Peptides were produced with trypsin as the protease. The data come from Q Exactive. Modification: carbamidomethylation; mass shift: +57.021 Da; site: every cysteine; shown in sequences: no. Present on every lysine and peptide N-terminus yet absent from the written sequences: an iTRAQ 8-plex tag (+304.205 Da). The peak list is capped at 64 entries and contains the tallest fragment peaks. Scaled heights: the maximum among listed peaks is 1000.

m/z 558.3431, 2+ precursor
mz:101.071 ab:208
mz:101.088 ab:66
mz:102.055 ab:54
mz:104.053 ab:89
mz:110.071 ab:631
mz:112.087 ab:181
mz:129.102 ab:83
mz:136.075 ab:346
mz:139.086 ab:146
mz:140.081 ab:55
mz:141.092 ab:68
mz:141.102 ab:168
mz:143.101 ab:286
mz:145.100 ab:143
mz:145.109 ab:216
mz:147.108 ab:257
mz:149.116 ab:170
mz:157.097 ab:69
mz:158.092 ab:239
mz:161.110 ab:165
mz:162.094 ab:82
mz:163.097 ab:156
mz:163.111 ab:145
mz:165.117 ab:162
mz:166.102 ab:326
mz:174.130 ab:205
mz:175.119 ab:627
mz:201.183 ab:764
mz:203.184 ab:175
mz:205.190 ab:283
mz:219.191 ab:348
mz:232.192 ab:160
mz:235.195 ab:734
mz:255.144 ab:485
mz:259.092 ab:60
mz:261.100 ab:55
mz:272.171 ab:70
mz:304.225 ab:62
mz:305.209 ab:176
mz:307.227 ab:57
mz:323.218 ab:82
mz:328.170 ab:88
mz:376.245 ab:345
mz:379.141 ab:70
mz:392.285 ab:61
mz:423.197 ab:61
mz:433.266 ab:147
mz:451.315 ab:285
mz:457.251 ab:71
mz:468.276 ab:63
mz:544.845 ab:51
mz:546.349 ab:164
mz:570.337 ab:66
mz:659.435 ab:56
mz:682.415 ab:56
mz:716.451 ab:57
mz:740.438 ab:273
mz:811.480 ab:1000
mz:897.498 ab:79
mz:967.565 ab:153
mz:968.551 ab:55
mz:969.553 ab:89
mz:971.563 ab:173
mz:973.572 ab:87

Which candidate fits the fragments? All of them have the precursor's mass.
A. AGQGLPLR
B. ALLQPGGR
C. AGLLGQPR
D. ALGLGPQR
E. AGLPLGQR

It's C: AGLLGQPR. b and y ion matches: 4 for A, 3 for B, 10 for C, 8 for D and 6 for E.

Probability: 99%
Assignments: [(175.119, "y1"), (272.171, "y2"), (457.251, "y4"), (570.337, "y5"), (740.438, "y7"), (376.245, "b1"), (433.266, "b2"), (546.349, "b3"), (659.435, "b4"), (716.451, "b5"), (158.092, "y1-NH3"), (255.144, "y2-NH3"), (101.071, "imm. Q"), (112.087, "imm. R-NH3"), (305.209, "cleaved tag")]